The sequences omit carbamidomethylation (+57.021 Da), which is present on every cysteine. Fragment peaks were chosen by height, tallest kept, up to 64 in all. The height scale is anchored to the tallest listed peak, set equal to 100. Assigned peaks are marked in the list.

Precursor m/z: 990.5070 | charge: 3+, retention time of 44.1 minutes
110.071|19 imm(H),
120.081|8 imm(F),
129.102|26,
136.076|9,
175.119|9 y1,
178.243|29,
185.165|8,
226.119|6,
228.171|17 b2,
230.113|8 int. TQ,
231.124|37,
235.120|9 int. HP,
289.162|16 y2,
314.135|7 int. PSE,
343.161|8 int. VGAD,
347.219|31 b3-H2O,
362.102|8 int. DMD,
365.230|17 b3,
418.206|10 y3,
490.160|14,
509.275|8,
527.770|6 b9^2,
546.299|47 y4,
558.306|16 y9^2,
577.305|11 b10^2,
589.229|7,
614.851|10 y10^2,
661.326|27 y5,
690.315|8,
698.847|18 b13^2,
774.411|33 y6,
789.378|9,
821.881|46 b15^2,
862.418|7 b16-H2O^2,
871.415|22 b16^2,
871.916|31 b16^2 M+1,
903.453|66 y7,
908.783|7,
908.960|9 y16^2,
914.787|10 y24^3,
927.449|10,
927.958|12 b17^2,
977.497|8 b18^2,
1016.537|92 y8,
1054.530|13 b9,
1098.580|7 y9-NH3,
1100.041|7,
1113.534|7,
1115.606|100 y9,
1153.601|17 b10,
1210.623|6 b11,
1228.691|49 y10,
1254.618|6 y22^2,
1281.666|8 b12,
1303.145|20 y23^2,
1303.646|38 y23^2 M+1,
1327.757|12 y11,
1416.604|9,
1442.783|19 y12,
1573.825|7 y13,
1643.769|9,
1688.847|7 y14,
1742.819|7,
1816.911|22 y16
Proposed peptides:
1) VKHPSEFTQVGADMDVIVLEIDKENR 0.99
Molecular formula: C129H209N35O43S
Theoretical neutral mass: 2968.4964 Da
Precursor error: +0.9 ppm
Bonds covered: 20 of 25
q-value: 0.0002
Neutral mass: 2968.499 Da

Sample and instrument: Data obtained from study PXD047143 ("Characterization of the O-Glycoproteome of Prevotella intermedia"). Taxonomy: Prevotella intermedia ATCC 25611 = DSM 20706. Proteolytic enzyme: trypsin. These are HCD spectra acquired on Orbitrap Fusion Lumos.